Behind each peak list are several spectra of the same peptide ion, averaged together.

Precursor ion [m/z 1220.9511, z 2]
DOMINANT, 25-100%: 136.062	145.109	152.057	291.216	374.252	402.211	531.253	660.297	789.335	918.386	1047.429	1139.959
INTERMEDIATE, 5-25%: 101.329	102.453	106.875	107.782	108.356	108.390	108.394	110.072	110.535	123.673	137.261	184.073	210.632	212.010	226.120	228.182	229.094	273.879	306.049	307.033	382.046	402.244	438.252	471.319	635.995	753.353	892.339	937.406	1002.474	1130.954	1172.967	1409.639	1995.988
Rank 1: (itraq4)-GAEEEEEEEDDDS(ph)GEEM(ox)K(itraq4) (99%)
Chemical formula: C86[13C]6H142N21[15N]2O50PS
Matched intensity: 43%
Cleavages seen: 9 of 17
Order taken from the database: G1-E3, E9-S13, G14-E16
Interpreted peaks:
291.216: y1
438.252: y2
753.353: y5
402.211: b3
531.253: b4
660.297: b5
789.335: b6
918.386: b7
1047.429: b8
374.252: y2-CH4SO
937.406: y7-H3PO4
145.109: cleaved tag

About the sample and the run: Origin (species): Plasmodium falciparum. Fragmentation type: HCD.